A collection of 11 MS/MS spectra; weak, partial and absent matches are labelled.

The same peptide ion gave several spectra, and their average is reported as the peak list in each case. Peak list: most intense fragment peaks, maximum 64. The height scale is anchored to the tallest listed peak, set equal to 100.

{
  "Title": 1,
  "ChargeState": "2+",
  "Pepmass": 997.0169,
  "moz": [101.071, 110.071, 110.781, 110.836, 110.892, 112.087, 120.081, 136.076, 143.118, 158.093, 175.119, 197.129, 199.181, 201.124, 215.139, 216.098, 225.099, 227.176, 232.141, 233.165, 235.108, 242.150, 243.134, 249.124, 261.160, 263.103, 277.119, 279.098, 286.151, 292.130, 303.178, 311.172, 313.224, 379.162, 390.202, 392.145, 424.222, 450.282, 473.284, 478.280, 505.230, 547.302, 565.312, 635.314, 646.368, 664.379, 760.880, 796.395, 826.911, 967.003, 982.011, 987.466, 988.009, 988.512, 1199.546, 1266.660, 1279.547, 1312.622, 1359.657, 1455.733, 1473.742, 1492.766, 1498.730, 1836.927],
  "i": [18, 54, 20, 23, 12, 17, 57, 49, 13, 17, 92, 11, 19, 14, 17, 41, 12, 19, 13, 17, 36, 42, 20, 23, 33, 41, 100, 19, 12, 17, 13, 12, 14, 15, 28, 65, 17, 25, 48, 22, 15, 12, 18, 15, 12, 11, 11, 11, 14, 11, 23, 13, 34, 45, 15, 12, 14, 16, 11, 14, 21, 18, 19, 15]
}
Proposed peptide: IGAVHSVIFGGFSPEAVAGR with a sodium ion in place of a proton (+21.982 Da); the site is not settled (prob. 99%)
Protein match: Acetyl-coenzyme A synthetase (acs, P27550)
Residues: 155-174
What each peak is:
immonium H	110.071
immonium R-NH3	112.087
immonium F	120.081
a2	143.118
y1-NH3	158.093
y1	175.119
y2	232.141
b3	242.150
y3-NH3	286.151
internal GFS	292.130
y3	303.178
a5	450.282
y5	473.284
b5	478.280
b6-H2O	547.302
b6	565.312
b7-H2O	646.368
b7	664.379
b15²⁺	760.880
b16²⁺	796.395
y16²⁺	826.911
precursor-H2O²⁺	988.009
precursor-NH3²⁺	988.512
y12-NH3	1199.546
y13-NH3	1312.622
y15-NH3	1498.730

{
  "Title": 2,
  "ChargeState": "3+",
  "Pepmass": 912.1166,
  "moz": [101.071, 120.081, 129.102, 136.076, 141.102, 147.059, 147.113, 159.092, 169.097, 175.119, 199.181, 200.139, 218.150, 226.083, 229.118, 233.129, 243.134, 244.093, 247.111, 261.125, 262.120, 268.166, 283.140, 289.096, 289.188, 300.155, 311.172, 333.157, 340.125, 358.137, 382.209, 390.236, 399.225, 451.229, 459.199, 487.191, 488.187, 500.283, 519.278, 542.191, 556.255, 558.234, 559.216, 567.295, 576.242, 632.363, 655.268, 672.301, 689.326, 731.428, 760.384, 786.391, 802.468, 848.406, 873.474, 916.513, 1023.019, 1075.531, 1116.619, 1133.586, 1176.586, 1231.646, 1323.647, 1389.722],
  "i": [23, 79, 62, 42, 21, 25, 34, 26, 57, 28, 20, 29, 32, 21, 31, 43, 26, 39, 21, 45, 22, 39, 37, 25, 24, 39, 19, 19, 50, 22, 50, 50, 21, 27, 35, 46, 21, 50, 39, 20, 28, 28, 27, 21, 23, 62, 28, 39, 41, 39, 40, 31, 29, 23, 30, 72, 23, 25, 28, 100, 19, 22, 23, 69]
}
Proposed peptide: ENNFALPAVNC(+57.02)V(+15.99)GTDSINAVLETAAK (prob. 99%)
Protein match: Fructose-bisphosphate aldolase class 2 (fbaA, P0AB71)
Residues: 27-52
Residues the ladder does not order: E1-N2, F4-A5, P7-V12, G13-T14, S16-I17
What each peak is:
immonium F	120.081
y1-H2O	129.102
internal PA-CO	141.102
y1	147.113
internal PA	169.097
y2-H2O	200.139
y2	218.150
b2-H2O	226.083
internal LE	243.134
b2	244.093
internal NF	262.120
internal PAV	268.166
y3	289.188
internal NFA	333.157
b3-H2O	340.125
b3	358.137
internal PAVN	382.209
y4	390.236
b4-H2O	487.191
b4-H2O M+1	488.187
y5	519.278
b5-H2O	558.234
b5-NH3	559.216
b5	576.242
y6	632.363
b6-NH3	672.301
b6	689.326
y7	731.428
y8	802.468
y9	916.513
y11	1116.619
y12	1231.646
y14	1389.722

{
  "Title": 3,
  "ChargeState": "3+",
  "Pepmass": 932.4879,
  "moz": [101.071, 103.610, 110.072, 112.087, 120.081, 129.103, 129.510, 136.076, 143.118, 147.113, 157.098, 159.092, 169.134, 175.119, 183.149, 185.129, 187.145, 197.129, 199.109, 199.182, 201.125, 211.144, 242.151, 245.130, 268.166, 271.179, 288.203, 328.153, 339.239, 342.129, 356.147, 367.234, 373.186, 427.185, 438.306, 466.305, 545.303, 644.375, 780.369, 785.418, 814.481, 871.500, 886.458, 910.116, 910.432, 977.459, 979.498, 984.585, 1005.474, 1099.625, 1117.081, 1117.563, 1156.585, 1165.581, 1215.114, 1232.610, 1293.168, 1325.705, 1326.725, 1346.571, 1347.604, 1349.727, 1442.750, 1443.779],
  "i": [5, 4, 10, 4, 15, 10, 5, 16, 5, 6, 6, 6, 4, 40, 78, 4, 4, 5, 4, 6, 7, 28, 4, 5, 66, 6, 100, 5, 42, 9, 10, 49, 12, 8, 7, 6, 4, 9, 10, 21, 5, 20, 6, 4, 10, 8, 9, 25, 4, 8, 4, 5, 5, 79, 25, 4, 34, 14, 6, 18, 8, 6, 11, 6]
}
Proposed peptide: PIGVVPFQWAGPGAAPEDIGGIVAADLR with a sodium ion in place of a proton (+21.982 Da); the site is not settled (prob. 99%)
Protein match: Tol-Pal system protein TolB (tolB, P0A855)
Residues: 36-63
What each peak is:
immonium Q	101.071
immonium R-NH3	112.087
immonium F	120.081
internal GV-CO	129.103
internal GV	157.098
immonium W	159.092
internal VP-CO	169.134
y1	175.119
a2	183.149
internal VP	197.129
b2	211.144
internal VAA	242.151
internal PF	245.130
b3	268.166
y2-NH3	271.179
y2	288.203
a4	339.239
b4	367.234
internal PFQ	373.186
a5	438.306
b5	466.305
y5	545.303
y6	644.375
y8	814.481
y9	871.500
y19²⁺	886.458
y20²⁺	979.498
y10	984.585
y23-H2O²⁺	1156.585
y23²⁺	1165.581
y24²⁺	1215.114
y26²⁺	1293.168

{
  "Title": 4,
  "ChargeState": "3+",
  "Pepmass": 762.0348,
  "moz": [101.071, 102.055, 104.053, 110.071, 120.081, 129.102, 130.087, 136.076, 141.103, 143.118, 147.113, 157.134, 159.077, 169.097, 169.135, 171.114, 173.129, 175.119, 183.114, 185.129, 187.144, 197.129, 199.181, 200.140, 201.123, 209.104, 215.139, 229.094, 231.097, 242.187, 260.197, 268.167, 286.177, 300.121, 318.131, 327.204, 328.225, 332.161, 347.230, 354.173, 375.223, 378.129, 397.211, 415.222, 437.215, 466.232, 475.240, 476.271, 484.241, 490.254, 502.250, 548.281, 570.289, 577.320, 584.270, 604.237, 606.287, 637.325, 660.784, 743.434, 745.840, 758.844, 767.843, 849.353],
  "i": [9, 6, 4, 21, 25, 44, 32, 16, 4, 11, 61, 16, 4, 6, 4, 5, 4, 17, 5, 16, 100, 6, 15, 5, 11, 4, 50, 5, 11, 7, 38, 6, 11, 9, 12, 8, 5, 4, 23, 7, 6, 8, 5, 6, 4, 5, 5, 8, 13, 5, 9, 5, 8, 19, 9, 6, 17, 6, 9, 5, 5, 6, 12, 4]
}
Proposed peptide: TLILNNLEFDHADIFDDLK with a potassium ion in place of a proton (+37.956 Da) (unlocalised) (prob. 90%)
Protein match: UDP-N-acetylmuramate--L-alanyl-gamma-D-glutamyl-meso-2,6-diaminoheptandioate ligase (mpl, P37773)
Residues: 180-198
What each peak is:
immonium H	110.071
immonium F	120.081
y1-H2O	129.102
y1-NH3	130.087
y1	147.113
a2	187.144
b2-H2O	197.129
internal HA	209.104
b2	215.139
internal NN	229.094
y2-H2O	242.187
y2	260.197
b3	328.225
y3	375.223
internal FDD	378.129
internal HADI	437.215
y4	490.254
y5	637.325
b13-H2O²⁺	758.844
b13²⁺	767.843

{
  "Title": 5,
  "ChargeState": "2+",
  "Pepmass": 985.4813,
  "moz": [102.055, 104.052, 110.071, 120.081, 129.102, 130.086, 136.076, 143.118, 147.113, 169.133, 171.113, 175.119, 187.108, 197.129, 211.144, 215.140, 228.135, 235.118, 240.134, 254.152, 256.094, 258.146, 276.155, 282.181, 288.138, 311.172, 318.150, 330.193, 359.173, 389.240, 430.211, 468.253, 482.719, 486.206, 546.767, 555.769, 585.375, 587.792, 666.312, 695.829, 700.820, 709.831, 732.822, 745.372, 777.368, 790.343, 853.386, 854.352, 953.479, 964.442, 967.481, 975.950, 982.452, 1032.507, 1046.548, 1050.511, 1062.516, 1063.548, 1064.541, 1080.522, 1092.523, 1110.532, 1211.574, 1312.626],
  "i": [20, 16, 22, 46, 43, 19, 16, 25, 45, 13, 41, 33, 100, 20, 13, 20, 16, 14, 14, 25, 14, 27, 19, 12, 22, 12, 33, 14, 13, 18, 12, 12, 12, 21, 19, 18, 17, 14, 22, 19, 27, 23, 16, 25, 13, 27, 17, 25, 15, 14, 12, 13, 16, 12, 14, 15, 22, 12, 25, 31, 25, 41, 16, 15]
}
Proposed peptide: GLM(+15.99)LNVTDPASIESVLEK with a potassium ion in place of a proton (+37.956 Da); the site is not settled (prob. 90%)
Protein match: 3-oxoacyl-[acyl-carrier-protein] reductase FabG (fabG, P0AEK2)
Residues: 55-72
What each peak is:
immonium E	102.055
immonium M	104.052
y1-H2O	129.102
y1-NH3	130.086
a2	143.118
y1	147.113
b2	171.113
b3-CH4SO	254.152
y2-H2O	258.146
y2	276.155
b3	318.150
y3	389.240
y10-H2O²⁺	546.767
y10²⁺	555.769
precursor-CH4SO²⁺	953.479
y10-H2O	1092.523
y10	1110.532
b12-NH3	1211.574

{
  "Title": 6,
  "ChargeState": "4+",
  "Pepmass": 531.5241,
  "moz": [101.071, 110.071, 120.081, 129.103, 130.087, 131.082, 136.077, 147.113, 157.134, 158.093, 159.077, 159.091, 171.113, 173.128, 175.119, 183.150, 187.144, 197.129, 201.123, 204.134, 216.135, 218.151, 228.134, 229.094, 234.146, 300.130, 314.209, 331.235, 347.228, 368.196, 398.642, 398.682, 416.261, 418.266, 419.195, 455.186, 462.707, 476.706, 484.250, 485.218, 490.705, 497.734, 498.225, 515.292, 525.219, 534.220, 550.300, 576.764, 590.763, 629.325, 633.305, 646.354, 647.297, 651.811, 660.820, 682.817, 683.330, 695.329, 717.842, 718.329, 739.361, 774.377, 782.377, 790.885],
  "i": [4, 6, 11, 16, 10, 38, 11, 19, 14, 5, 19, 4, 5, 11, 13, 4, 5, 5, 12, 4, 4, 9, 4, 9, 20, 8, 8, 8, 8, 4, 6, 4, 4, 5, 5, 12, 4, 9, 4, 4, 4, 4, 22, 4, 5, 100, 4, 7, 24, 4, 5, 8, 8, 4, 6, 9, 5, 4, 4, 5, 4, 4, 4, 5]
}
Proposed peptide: SALGTLNEQDLLALNNALSK with a potassium ion in place of a proton (+37.956 Da) (unlocalised) (prob. 90%)
Protein match: Outer membrane protein TolC (tolC, P02930)
Residues: 424-443
What each peak is:
immonium Q	101.071
y1-H2O	129.103
y1-NH3	130.087
a2	131.082
y1	147.113
b2	159.077
y4-NH3²⁺	201.123
y2-H2O	216.135
y2	234.146
internal NNA	300.130
y3	347.228
y4	418.266
y5-NH3	515.292
y6-NH3	629.325
y6	646.354
y14-NH3²⁺	782.377
y14²⁺	790.885

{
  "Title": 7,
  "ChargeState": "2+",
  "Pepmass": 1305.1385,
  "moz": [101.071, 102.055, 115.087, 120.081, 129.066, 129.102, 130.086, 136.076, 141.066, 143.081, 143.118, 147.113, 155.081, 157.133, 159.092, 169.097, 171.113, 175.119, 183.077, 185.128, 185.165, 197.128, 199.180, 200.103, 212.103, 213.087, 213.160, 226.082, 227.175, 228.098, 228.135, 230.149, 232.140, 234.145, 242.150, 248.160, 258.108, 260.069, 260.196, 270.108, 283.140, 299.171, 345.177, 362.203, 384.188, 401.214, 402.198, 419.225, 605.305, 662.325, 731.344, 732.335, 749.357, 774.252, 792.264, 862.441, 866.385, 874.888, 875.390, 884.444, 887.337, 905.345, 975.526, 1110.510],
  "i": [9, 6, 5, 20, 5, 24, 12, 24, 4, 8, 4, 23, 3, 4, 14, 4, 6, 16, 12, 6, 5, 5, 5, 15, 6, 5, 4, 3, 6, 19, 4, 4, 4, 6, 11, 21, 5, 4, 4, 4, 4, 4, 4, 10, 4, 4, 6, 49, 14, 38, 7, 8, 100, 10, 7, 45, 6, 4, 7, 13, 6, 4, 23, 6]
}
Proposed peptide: VASISLPTSC(+57.02)ASAGTQCLISGWGNTK (prob. 90%)
Residues the ladder does not order: V1-A2, S3-C17
What each peak is:
immonium Q	101.071
internal AG	129.066
y1-H2O	129.102
y1-NH3	130.086
a2	143.118
y1	147.113
immonium W	159.092
b2	171.113
internal LI-CO	199.180
internal LI	227.175
a3	230.149
y2	248.160
y3-NH3	345.177
y3	362.203
y4-H2O	401.214
y4-NH3	402.198
y4	419.225
y5	605.305
y6	662.325
y7-H2O	731.344
y7-NH3	732.335
y7	749.357
y8	862.441
y9	975.526

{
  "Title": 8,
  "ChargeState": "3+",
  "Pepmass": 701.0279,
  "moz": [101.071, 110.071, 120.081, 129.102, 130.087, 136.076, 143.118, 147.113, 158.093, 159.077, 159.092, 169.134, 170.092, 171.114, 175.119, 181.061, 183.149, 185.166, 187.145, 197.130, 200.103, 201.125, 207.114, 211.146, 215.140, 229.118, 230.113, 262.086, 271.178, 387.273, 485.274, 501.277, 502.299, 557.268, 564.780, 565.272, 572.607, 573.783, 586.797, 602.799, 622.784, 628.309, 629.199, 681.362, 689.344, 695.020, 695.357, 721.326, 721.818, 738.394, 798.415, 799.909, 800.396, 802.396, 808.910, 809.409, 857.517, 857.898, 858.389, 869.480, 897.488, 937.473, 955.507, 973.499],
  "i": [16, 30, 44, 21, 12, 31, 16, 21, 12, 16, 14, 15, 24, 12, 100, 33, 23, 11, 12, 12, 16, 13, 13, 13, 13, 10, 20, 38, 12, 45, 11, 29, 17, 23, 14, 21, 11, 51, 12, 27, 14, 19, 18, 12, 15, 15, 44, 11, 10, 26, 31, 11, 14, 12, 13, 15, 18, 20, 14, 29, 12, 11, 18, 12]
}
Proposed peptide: RAEAEALGVPPDLIEDVLR + a potassium ion in place of a proton (+37.956 Da) (site open) (prob. 90%)
Protein match: T-protein (tyrA, P07023)
Residues: 58-76
What each peak is:
y1-NH3	158.093
b3-H2O²⁺	170.092
y1	175.119
y2-NH3	271.178
y3	387.273
y4-NH3	485.274
y4	502.299
b5	557.268
y10²⁺	602.799
b6	628.309
precursor-H2O³⁺	695.020
precursor-NH3³⁺	695.357
b8	798.415
b15²⁺	800.396
b16²⁺	857.898
b16²⁺ M+1	858.389
a9	869.480
b9	897.488
y17²⁺	937.473

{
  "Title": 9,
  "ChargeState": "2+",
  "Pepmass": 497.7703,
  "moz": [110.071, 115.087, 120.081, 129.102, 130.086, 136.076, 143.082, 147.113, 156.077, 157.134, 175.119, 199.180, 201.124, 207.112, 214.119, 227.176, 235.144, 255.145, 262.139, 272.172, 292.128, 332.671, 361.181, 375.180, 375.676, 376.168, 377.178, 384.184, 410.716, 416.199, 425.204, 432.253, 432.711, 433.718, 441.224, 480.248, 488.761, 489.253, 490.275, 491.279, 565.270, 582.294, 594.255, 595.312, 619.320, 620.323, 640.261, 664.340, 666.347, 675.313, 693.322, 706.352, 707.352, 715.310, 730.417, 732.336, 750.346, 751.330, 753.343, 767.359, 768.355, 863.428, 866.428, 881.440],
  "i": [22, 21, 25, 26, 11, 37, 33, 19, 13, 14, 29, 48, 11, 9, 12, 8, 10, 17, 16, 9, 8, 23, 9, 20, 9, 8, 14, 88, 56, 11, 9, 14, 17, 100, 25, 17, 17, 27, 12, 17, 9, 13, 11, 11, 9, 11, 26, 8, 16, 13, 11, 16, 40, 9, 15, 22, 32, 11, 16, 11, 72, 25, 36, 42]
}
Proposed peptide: IIGEQLGVK, carrying a potassium ion in place of a proton (+37.956 Da) at an undetermined site (prob. 90%)
Protein match: Acyl carrier protein (acpP, P0A6A8)
Residues: 11-19
What each peak is:
a2	199.180
b2	227.176
y7-H2O²⁺	375.676
y7-NH3²⁺	376.168
y8-NH3²⁺	432.711
y8²⁺	441.224
precursor-H2O²⁺	488.761
precursor-NH3²⁺	489.253
y5-NH3	565.270
y5	582.294
y6-H2O	693.322
y7-H2O	750.346
y7-NH3	751.330
y7	768.355
y8-H2O	863.428
y8	881.440

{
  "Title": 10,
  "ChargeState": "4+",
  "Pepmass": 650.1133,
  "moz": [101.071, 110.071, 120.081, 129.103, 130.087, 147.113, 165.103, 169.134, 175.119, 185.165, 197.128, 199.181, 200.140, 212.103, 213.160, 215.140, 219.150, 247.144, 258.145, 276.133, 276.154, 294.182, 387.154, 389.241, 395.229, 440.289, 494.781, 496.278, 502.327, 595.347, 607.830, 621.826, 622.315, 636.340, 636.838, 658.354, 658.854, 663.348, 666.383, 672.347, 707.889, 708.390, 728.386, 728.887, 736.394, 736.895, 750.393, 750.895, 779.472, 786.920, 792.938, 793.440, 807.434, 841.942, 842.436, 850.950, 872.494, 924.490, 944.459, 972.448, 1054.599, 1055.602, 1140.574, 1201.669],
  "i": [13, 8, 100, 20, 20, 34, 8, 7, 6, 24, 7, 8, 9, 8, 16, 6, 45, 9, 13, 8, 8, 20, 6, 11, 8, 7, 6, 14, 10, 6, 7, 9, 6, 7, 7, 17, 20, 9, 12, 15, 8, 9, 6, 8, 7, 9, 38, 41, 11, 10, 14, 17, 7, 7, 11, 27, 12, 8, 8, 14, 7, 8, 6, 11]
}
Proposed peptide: VLINLLPNTPETVGIINQQLLEK with a potassium ion in place of a proton (+37.956 Da); the site is not settled (prob. 60%) / VLINLLPNTPETVGIINQQLIEK with a potassium ion in place of a proton (+37.956 Da) (unlocalised) (prob. 30%)
What each peak is, assuming the first:
immonium Q	101.071
y1-H2O	129.103
y1-NH3	130.087
y1	147.113
a2	185.165
b2	213.160
y2-H2O	258.145
y2	276.154
y3	389.241
b4	440.289
y4	502.327
y7	872.494

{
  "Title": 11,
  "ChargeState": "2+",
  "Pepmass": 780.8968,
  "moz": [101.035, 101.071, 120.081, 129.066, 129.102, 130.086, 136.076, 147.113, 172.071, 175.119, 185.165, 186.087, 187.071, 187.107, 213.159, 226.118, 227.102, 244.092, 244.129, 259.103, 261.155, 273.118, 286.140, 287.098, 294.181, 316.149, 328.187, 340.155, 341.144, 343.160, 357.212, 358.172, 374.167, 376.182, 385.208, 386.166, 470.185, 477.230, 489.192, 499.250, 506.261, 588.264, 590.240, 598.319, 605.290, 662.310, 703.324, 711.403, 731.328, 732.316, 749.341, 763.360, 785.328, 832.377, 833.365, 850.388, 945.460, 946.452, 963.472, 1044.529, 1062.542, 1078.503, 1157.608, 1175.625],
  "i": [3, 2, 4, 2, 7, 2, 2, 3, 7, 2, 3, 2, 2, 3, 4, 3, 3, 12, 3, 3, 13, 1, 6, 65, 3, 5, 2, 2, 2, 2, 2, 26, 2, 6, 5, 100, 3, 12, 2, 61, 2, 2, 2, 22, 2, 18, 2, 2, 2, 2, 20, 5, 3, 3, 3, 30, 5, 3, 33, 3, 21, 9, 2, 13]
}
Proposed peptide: (+43.01)-GADVLVLTSGQTDNK (prob. 99%)
Protein match: Uncharacterized protein YahO (yahO, P75694)
Residues: 66-80
Residues the ladder does not order: none
What each peak is:
b1	101.035
immonium Q	101.071
y1-H2O	129.102
y1-NH3	130.086
y1	147.113
b2	172.071
internal VL-CO	185.165
internal GQ	186.087
internal AD	187.071
internal VL	213.159
y2-NH3	244.129
a3	259.103
y2	261.155
internal SGQ	273.118
internal ADV	286.140
b3	287.098
internal DVL	328.187
y3-H2O	358.172
internal TSGQ	374.167
y3	376.182
b4	386.166
y4	477.230
b5	499.250
y5-NH3	588.264
b6	598.319
y5	605.290
y6	662.310
b7	711.403
y7-H2O	731.328
y7-NH3	732.316
y7	749.341
y8-H2O	832.377
y8-NH3	833.365
y8	850.388
y9-H2O	945.460
y9-NH3	946.452
y9	963.472
y10-H2O	1044.529
y10	1062.542
y11-H2O	1157.608
y11	1175.625

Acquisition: Organism(s): Escherichia coli. Tandem mass spectra were obtained by HCD.